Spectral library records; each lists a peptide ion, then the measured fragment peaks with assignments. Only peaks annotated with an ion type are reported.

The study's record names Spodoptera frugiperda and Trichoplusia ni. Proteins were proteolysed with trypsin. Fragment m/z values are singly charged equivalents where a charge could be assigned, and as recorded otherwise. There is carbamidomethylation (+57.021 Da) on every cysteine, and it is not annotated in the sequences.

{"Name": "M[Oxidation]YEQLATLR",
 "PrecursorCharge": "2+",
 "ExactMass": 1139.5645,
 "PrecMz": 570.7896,
 "x": [993.54, 830.47, 813.45, 812.47, 701.43, 684.41, 573.37, 568.21, 538.79, 460.29, 442.28, 440.15, 389.25, 376.15, 311.11, 288.20, 283.11, 247.11, 175.12, 136.08],
 "ab": [329, 999, 67, 106, 530, 116, 300, 47, 182, 389, 41, 220, 167, 73, 256, 48, 564, 75, 148, 146],
 "annotation": ["y8", "y7", "y7-NH3", "y7-H2O", "y6", "y6-NH3", "y5", "b4", "parent-CH4SO++", "y4", "y4-H2O", "b3", "y3", "b3-CH4SO", "b2", "y2", "a2", "b2-CH4SO", "y1", "imm Y"]}
Confidence in the match: 0.99

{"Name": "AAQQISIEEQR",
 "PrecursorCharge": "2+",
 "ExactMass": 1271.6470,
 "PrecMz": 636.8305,
 "x": [1112.56, 1002.52, 874.46, 761.38, 561.26, 399.20, 257.13, 175.12, 143.08],
 "ab": [208, 357, 375, 999, 99, 101, 97, 75, 75],
 "annotation": ["y9-H2O", "y8", "y7", "y6", "y4", "b4", "internal-QQ", "y1", "b2"]}
Confidence in the match: 0.99

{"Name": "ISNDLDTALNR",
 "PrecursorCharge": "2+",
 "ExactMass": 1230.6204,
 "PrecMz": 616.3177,
 "x": [1118.54, 1101.52, 1100.53, 1031.51, 1014.48, 1013.50, 917.47, 900.44, 899.46, 802.44, 784.43, 689.36, 672.33, 671.35, 574.33, 556.32, 473.28, 430.19, 413.17, 412.18, 402.25, 402.20, 385.22, 343.16, 317.11, 315.17, 297.15, 289.16, 272.14, 230.08, 229.12, 202.08, 201.12, 184.07, 183.11, 175.12, 173.13],
 "ab": [999, 204, 92, 670, 99, 22, 451, 18, 11, 549, 20, 913, 33, 42, 569, 16, 176, 171, 33, 27, 90, 19, 10, 33, 245, 23, 24, 73, 38, 89, 11, 90, 182, 12, 23, 67, 180],
 "annotation": ["y10", "y10-NH3", "y10-H2O", "y9", "y9-NH3", "y9-H2O", "y8", "y8-NH3", "y8-H2O", "y7", "y7-H2O", "y6", "y6-NH3", "y6-H2O", "y5", "y5-H2O", "y4", "b4", "b4-NH3", "b4-H2O", "y3", "a4", "y3-NH3", "internal-NDL", "internal-SND", "b3", "b3-H2O", "y2", "y2-NH3", "internal-ND", "internal-DL", "internal-SN", "b2", "internal-SN-H2O", "b2-H2O", "y1", "a2"]}
Confidence in the match: 0.99

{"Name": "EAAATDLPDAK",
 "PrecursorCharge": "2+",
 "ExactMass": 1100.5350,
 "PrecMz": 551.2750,
 "x": [901.46, 830.43, 812.42, 759.39, 658.34, 543.32, 430.23, 412.22, 333.18, 325.15, 288.12, 284.12, 272.12, 254.11, 218.15, 201.12, 201.09, 200.14, 183.08, 173.09, 147.11, 130.09, 129.10],
 "ab": [97, 151, 82, 369, 241, 335, 999, 110, 94, 94, 80, 217, 122, 291, 608, 110, 310, 93, 219, 524, 293, 167, 557],
 "annotation": ["y9", "y8", "y8-H2O", "y7", "y6", "y5", "y4", "y4-H2O", "y3", "b4-H2O", "internal-ATD", "internal-PDA", "b3", "b3-H2O", "y2", "y2-NH3", "b2", "y2-H2O", "b2-H2O", "a2", "y1", "y1-NH3", "y1-H2O"]}
Confidence in the match: 0.99